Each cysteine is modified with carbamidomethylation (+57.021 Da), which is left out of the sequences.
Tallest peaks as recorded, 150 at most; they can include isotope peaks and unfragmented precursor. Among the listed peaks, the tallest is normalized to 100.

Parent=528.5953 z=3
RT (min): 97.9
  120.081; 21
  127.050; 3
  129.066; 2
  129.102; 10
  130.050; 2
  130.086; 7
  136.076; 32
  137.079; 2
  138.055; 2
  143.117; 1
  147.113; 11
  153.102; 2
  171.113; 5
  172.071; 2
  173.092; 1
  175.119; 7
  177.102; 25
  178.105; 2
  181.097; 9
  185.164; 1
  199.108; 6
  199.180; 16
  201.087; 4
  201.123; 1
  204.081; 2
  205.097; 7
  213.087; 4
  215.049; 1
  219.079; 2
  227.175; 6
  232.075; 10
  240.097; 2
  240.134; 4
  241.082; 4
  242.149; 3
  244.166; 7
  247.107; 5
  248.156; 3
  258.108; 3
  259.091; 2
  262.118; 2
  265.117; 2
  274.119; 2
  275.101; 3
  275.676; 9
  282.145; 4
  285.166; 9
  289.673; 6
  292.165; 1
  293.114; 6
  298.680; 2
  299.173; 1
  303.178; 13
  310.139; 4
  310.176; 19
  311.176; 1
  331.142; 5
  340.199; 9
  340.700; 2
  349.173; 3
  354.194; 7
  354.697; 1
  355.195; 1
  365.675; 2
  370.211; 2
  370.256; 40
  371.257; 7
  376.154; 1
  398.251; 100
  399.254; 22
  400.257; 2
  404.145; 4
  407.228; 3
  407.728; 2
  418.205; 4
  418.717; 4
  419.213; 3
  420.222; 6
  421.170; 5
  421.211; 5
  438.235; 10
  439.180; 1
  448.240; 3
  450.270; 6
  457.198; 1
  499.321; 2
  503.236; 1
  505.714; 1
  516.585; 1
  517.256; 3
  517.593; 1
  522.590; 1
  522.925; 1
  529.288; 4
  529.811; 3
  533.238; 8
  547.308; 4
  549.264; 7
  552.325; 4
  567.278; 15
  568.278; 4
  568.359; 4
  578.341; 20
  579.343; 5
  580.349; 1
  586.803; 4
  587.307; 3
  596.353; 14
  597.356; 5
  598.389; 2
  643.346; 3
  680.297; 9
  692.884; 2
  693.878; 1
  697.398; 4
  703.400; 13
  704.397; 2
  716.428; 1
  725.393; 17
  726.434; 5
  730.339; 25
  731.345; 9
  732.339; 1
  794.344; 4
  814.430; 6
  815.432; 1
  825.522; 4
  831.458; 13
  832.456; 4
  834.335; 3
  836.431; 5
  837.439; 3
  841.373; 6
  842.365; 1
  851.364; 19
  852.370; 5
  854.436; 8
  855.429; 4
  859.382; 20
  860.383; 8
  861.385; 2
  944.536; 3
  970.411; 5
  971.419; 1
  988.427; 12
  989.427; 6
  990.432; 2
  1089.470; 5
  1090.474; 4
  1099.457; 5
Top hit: RAGIPTEEYEQYK
Probability: 99%
Modifications: none
Molecular formula: C70H106N18O24
Calculated mass: 1582.7627 Da
Precursor error: +0.8 ppm
Share of listed intensity explained: 61%
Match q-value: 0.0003
Neutral mass: 1582.764 Da
Order taken from the database: R1-G3
Annotation: 147.113 [y1+ +K], 310.176 [y2+ +Y], 438.235 [y3+ +Q], 567.278 [y4+ +E], 730.339 [y5+ +Y], 365.675 [y5++], 859.382 [y6+ +E], 988.427 [y7+ +E], 1089.470 [y8+ +T], 285.166 [b3+ +RAG], 398.251 [b4+ +I], 248.156 [b5++ +P], 596.353 [b6+ +T], 298.680 [b6++], 725.393 [b7+ +E], 854.436 [b8+ +E], 129.102 [y1-H2O+], 130.086 [y1-NH3+], 292.165 [y2-H2O+], 420.222 [y3-H2O+], 421.211 [y3-NH3+], 549.264 [y4-H2O+], 841.373 [y6-H2O+], 842.365 [y6-NH3+], 970.411 [y7-H2O+], 578.341 [b6-H2O+], 289.673 [b6-H2O++], 354.194 [b7-H2O++], 836.431 [b8-H2O+], 418.717 [b8-H2O++], 370.256 [a4+], 568.359 [a6+], 697.398 [a7+], 522.590 [precursor-H2O+++], 129.066 [internal AG], 143.117 [internal GI-CO], 171.113 [internal GI], 181.097 [internal PT-H2O], 199.108 [internal PT], 240.097 [internal EQ-H2O], 241.082 [internal EE-H2O], 242.149 [internal AGI], 258.108 [internal EQ], 259.091 [internal EE], 265.117 [internal EY-CO], 275.101 [internal EY-H2O], 293.114 [internal EY], 421.170 [internal YEQ], 136.076 [immonium Y], 137.079 [immonium Y isotope], 311.176 [y2+ isotope], 354.697 [b7-H2O++ isotope], 371.257 [a4+ isotope], 399.254 [b4+ isotope], 400.257 [b4+ 2nd isotope], 522.925 [precursor-H2O+++ isotope], 568.278 [y4+ isotope], 579.343 [b6-H2O+ isotope], 580.349 [b6-H2O+ 2nd isotope], 597.356 [b6+ isotope], 731.345 [y5+ isotope], 837.439 [b8-H2O+ isotope], 860.383 [y6+ isotope], 861.385 [y6+ 2nd isotope], 971.419 [y7-H2O+ isotope], 989.427 [y7+ isotope], 990.432 [y7+ 2nd isotope], 1090.474 [y8+ isotope]
Probably co-isolated: ACVQVAALPK (2+), giving 232.075 [b2+], 244.166 [y2+], 331.142 [b3+], 499.321 [y5+], 598.389 [y6+], 825.522 [y8+]

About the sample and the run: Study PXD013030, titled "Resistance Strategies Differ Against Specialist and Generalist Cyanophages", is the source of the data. Experimental condition: organism: Synechococcus; treatment: cyanophage infection. The sample was digested using trypsin. Measured on Q Exactive (HCD).